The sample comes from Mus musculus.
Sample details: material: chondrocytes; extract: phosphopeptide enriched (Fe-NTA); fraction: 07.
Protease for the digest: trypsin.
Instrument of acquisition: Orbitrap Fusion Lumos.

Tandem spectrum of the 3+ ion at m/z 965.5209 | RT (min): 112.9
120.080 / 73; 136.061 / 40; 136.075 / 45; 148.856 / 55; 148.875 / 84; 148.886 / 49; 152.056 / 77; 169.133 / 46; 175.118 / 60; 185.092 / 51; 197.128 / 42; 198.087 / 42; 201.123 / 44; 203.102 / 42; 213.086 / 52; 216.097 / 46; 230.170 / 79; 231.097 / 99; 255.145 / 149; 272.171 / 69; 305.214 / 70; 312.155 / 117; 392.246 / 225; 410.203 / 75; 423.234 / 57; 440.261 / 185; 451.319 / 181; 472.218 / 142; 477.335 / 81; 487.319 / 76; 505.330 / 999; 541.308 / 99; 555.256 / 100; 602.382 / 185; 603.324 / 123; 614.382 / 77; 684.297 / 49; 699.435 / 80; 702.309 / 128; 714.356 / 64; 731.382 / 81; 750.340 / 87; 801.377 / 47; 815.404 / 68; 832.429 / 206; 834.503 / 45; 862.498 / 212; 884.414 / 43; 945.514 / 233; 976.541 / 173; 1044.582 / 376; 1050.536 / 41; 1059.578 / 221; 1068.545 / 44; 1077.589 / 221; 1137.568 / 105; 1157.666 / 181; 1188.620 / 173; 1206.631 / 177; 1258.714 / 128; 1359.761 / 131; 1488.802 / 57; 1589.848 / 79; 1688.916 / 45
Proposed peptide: [TMTpro]-SIPPYNTEVTETTIVITW[Trp->Kynurenin]TPAPR, good
Modified residues: a TMTpro tag on the N-terminus and oxidation to kynurenine on W18 | Elemental formula: C125[13C]7H209N29[15N]2O41 | Calculated mass: 2893.5398 Da | Mass error: +0.4 ppm | Cleavages seen: 21 of 22 | Precursor neutral mass: 2893.541 Da | Residues the ladder does not order: P20-A21
Peak annotations: 136.08 (immonium Y), 175.12 (y1+), 185.09 (internal-TT-H2O), 198.09 (internal-NT-H2O), 201.12 (internal-VT), 203.10 (internal-TT), 213.09 (internal-TE-H2O), 216.10 (internal-NT), 231.10 (internal-TE), 255.15 (y2-NH3+), 272.17 (y2+), 305.21 (intact tag), 392.25 (b1+), 423.23 (y4-NH3+), 440.26 (y4+), 472.22 (internal-PPYN), 477.34 (a2+), 487.32 (b2-H2O+), 505.33 (b2+), 541.31 (y5+), 602.38 (b3+), 699.44 (b4+), 702.31 (internal-PPYNTE), 714.36 (y6-NH3+), 731.38 (y6+), 815.40 (y7-NH3+), 832.43 (y7+), 834.50 (a5+), 862.50 (b5+), 945.51 (y8+), 976.54 (b6+), 1044.58 (y9+), 1059.58 (b7-H2O+), 1077.59 (b7+), 1157.67 (y10+), 1188.62 (b8-H2O+), 1206.63 (b8+), 1258.71 (y11+), 1359.76 (y12+), 1488.80 (y13+), 1589.85 (y14+), 1688.92 (y15+)